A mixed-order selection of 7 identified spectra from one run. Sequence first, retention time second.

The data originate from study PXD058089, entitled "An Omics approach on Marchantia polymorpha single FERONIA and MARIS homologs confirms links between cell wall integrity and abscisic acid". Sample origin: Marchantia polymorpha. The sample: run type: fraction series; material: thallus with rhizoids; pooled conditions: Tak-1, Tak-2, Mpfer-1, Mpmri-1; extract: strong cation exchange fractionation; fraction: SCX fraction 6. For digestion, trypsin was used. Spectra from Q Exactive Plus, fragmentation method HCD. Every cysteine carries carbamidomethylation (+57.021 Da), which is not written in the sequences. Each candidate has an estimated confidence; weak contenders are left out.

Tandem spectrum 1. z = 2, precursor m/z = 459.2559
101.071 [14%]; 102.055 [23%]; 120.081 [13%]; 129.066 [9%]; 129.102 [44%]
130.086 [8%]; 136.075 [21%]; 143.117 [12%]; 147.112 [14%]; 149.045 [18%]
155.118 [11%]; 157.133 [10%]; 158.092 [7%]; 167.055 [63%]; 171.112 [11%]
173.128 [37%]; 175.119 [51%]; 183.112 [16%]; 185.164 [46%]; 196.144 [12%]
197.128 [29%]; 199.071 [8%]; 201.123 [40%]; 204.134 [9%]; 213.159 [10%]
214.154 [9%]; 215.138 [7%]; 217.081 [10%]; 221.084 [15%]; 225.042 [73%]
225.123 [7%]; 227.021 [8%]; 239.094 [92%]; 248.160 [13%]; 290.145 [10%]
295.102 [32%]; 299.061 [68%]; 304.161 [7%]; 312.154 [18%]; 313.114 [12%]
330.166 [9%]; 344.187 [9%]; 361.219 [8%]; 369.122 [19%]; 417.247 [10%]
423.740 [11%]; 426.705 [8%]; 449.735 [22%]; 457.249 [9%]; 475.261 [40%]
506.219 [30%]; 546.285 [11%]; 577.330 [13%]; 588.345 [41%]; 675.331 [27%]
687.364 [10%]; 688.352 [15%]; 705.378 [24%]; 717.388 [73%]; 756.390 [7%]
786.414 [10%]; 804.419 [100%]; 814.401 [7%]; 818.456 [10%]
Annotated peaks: 175.119 -> y1 +R | 361.219 -> y3 +SV | 475.261 -> y4 +N | 588.345 -> y5 +I | 717.388 -> y6 +E | 804.419 -> y7 +S | 201.123 -> b2 +LS | 330.166 -> b3 +E | 158.092 -> y1-NH3 | 457.249 -> y4-H2O | 786.414 -> y7-H2O | 183.112 -> b2-H2O | 312.154 -> b3-H2O | 173.128 -> a2 | 102.055 -> imm(E)
Interpretation: LSEINSVR
Chance of being right: 99%
RT: 31.8 min

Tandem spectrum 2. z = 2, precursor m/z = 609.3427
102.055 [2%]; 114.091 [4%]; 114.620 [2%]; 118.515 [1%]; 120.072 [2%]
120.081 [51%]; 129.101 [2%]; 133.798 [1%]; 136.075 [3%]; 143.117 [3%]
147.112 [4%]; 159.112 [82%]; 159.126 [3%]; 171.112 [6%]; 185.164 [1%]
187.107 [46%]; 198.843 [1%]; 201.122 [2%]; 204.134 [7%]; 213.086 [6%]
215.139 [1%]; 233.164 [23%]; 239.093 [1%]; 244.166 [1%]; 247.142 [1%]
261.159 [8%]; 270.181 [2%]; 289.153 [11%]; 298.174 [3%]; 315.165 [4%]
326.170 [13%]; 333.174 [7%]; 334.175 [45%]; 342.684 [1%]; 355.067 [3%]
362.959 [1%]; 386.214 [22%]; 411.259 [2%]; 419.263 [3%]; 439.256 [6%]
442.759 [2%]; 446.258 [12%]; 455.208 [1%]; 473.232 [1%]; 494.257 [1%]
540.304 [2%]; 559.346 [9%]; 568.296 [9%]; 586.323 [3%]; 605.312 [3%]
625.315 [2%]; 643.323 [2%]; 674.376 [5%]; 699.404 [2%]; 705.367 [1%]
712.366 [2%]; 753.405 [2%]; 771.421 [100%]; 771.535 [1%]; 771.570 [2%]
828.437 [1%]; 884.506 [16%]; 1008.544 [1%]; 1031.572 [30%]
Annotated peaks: 147.112 -> y1 +K | 204.134 -> y2 +G | 333.174 -> y3 +E | 446.258 -> y4 +L | 559.346 -> y5 +I | 674.376 -> y6 +D | 771.421 -> y7 +P | 386.214 -> y7^2 | 884.506 -> y8 +L | 442.759 -> y8^2 | 1031.572 -> y9 +F | 187.107 -> b2 +SV | 334.175 -> b3 +F | 129.101 -> y1-H2O | 315.165 -> y3-H2O | 753.405 -> y7-H2O | 159.112 -> a2 | 213.086 -> int(PD) | 233.164 -> int(FL-CO) | 247.142 -> int(VF) | 261.159 -> int(FL) | 326.170 -> int(LPD) | 439.256 -> int(LPDI) | 568.296 -> int(PDILE) | 625.315 -> int(PDILEG) | 102.055 -> imm(E) | 120.081 -> imm(F)
Interpretation: SVFLPDILEGK
Chance of being right: 99%
RT: 88.1 min

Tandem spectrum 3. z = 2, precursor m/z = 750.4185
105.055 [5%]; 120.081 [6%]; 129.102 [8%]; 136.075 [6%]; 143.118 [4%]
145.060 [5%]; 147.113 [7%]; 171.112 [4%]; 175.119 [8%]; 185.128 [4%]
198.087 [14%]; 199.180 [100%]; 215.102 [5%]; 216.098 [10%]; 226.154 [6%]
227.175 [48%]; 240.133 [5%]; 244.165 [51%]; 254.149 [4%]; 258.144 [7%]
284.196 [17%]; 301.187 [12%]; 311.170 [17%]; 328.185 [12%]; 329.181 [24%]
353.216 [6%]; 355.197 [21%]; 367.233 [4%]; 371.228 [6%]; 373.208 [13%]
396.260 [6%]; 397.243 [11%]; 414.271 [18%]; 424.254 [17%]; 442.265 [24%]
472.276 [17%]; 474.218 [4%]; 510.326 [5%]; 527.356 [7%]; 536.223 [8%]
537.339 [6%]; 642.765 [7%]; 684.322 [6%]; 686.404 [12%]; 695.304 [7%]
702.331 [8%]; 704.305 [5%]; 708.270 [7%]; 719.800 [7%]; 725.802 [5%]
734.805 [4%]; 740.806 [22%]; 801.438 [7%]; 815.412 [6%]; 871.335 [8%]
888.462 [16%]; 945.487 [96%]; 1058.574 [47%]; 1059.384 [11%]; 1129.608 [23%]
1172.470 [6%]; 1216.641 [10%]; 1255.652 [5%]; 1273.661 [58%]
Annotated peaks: 147.113 -> y1 +K | 244.165 -> y2 +P | 373.208 -> y3 +E | 472.276 -> y4 +V | 686.404 -> y6 +TI | 801.438 -> y7 +D | 888.462 -> y8 +S | 945.487 -> y9 +G | 1058.574 -> y10 +L | 1129.608 -> y11 +A | 1216.641 -> y12 +S | 1273.661 -> y13 +G | 227.175 -> b2 +LL | 284.196 -> b3 +G | 371.228 -> b4 +S | 442.265 -> b5 +A | 129.102 -> y1-H2O | 226.154 -> y2-H2O | 355.197 -> y3-H2O | 1255.652 -> y13-H2O | 353.216 -> b4-H2O | 424.254 -> b5-H2O | 537.339 -> b6-H2O | 199.180 -> a2 | 414.271 -> a5 | 143.118 -> int(LG-CO) | 145.060 -> int(GS) | 171.112 -> int(LG) | 185.128 -> int(AL) | 198.087 -> int(GSA-H2O) | 216.098 -> int(GSA) | 240.133 -> int(LGS-H2O) | 258.144 -> int(LGS) | 329.181 -> int(LGSA)
Interpretation: LLGSALGSDTIVEPK
Chance of being right: 99%
RT: 76.5 min

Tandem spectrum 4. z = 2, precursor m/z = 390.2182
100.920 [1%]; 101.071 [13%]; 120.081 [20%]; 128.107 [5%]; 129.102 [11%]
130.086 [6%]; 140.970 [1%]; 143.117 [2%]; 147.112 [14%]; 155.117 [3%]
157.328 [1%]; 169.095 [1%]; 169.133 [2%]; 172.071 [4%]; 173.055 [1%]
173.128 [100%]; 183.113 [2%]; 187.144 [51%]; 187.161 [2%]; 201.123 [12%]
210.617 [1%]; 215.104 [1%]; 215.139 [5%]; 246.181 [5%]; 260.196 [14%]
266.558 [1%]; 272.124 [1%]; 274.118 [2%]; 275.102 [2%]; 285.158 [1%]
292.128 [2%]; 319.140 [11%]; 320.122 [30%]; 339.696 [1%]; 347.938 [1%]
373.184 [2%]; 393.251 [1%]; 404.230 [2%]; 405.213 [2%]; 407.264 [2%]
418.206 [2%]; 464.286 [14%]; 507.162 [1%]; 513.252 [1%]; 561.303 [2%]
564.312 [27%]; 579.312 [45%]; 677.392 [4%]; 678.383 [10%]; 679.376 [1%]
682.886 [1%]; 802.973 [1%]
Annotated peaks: 147.112 -> y1 +K | 260.196 -> y2 +I | 407.264 -> y3 +F | 464.286 -> y4 +G | 579.312 -> y5 +D | 678.383 -> y6 +V | 339.696 -> y6^2 | 201.123 -> b2 +TV | 129.102 -> y1-H2O | 130.086 -> y1-NH3 | 561.303 -> y5-H2O | 183.113 -> b2-H2O | 173.128 -> a2 | 173.055 -> int(DG) | 215.104 -> int(VD) | 272.124 -> int(VDG) | 320.122 -> int(DGF) | 120.081 -> imm(F)
Interpretation: TVDGFIK
Chance of being right: 99%
RT: 43.1 min

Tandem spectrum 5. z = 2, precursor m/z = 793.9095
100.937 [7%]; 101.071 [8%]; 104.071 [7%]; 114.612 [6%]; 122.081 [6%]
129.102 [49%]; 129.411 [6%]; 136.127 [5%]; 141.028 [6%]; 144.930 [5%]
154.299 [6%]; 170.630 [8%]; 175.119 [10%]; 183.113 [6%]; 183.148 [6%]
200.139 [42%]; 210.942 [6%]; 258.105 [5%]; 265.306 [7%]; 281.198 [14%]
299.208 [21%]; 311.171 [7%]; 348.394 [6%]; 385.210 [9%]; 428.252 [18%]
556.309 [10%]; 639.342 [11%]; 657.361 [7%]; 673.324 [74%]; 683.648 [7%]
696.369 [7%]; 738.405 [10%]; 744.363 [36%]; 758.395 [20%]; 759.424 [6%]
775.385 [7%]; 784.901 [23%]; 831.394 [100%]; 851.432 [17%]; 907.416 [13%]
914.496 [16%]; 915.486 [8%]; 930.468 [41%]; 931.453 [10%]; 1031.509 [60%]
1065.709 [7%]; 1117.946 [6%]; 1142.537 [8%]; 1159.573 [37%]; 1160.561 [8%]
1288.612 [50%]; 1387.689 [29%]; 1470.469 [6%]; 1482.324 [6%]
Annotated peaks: 175.119 -> y1 +R | 673.324 -> y6 | 744.363 -> y7 +A | 831.394 -> y8 +S | 930.468 -> y9 +V | 1031.509 -> y10 +T | 1159.573 -> y11 +Q | 1288.612 -> y12 +E | 1387.689 -> y13 +V | 758.395 -> y14^2 +K | 200.139 -> b2 +AK | 299.208 -> b3 +V | 428.252 -> b4 +E | 556.309 -> b5 +Q | 657.361 -> b6 +T | 914.496 -> b9 +VSA | 1142.537 -> y11-NH3 | 183.113 -> b2-NH3 | 281.198 -> b3-H2O | 639.342 -> b6-H2O | 738.405 -> b7-H2O | 784.901 -> p-H2O^2 | 101.071 -> imm(Q)
Interpretation: AKVEQTVSAPAENSR
Chance of being right: 99%
RT: 26.3 min

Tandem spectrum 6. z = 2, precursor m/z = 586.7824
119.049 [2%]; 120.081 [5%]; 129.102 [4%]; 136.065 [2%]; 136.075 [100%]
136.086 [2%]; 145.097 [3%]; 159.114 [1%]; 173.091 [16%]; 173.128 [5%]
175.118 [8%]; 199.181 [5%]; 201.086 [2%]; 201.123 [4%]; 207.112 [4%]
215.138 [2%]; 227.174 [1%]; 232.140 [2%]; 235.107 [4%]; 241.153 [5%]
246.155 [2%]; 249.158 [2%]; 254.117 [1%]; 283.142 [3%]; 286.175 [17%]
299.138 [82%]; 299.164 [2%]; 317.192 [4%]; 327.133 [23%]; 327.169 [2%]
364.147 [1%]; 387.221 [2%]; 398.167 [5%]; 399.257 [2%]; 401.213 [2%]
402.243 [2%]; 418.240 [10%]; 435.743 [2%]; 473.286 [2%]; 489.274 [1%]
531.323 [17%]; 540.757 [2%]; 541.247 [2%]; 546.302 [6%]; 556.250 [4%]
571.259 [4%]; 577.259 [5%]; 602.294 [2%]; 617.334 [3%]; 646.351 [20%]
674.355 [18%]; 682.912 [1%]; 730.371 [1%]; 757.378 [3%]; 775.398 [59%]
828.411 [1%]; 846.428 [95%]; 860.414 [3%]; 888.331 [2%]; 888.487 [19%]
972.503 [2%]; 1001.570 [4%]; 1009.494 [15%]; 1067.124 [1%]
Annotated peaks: 175.118 -> y1 +R | 246.155 -> y2 +A | 317.192 -> y3 +A | 418.240 -> y4 +T | 531.323 -> y5 +L | 646.351 -> y6 +D | 775.398 -> y7 +E | 846.428 -> y8 +A | 1009.494 -> y9 +Y | 327.133 -> b2 +YY | 398.167 -> b3 +A | 401.213 -> y4-NH3 | 757.378 -> y7-H2O | 828.411 -> y8-H2O | 299.138 -> a2 | 201.086 -> int(AE) | 207.112 -> int(YA-CO) | 215.138 -> int(LT) | 235.107 -> int(YA) | 364.147 -> int(YAE) | 136.075 -> imm(Y)
Interpretation: YYAEDLTAAR
Chance of being right: 99%
Probable second peptide in the scan: TAIITGAGSGIGR [z=2] - 173.091 -> b2 | 232.140 -> y2 | 286.175 -> b3 | 399.257 -> b4 | 402.243 -> y4 | 489.274 -> y5 | 546.302 -> y6 | 617.334 -> y7 | 674.355 -> y8 | 888.487 -> y10 | 1001.570 -> y11
RT: 51.0 min

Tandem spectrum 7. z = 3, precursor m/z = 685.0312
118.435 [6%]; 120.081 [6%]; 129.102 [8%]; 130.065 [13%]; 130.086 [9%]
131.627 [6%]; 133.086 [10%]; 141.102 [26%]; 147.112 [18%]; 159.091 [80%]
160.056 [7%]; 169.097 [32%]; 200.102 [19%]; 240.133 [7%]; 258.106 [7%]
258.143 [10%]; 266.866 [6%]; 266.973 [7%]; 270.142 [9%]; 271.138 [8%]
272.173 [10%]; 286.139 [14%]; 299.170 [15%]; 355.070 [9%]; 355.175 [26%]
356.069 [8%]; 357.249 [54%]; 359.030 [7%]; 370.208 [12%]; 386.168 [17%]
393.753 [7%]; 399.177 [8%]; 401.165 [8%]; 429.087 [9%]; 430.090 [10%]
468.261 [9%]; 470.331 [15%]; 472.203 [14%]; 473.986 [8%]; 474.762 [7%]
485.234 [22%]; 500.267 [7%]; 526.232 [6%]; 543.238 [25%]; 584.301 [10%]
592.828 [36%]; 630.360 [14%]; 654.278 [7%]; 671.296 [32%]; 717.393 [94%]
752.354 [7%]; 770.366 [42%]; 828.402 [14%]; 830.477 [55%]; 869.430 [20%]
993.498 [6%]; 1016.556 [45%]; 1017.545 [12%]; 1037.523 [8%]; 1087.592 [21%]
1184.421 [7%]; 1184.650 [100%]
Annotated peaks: 147.112 -> y1 +K | 357.249 -> y3 +PL | 470.331 -> y4 +L | 630.360 -> y5 +C | 717.393 -> y6 +S | 830.477 -> y7 +L | 1016.556 -> y8 +W | 1087.592 -> y9 +A | 1184.650 -> y10 +P | 592.828 -> y10^2 | 286.139 -> b3 +DGI | 401.165 -> b4 +D | 472.203 -> b5 +A | 543.238 -> b6 +A | 671.296 -> b7 +Q | 770.366 -> b8 +V | 869.430 -> b9 +V | 1037.523 -> b11 +PA | 129.102 -> y1-H2O | 130.086 -> y1-NH3 | 500.267 -> y8-NH3^2 | 654.278 -> b7-NH3 | 752.354 -> b8-H2O | 258.143 -> a3 | 141.102 -> int(PA-CO) | 169.097 -> int(PA) | 200.102 -> int(AQ) | 258.106 -> int(DAA) | 271.138 -> int(AAQ) | 299.170 -> int(AQV) | 355.175 -> int(PAW) | 370.208 -> int(AAQV) | 386.168 -> int(DAAQ) | 468.261 -> int(PAWL) | 159.091 -> imm(W)
Interpretation: DGIDAAQVVPAWLSCLPLK
Chance of being right: 99%
RT: 98.7 min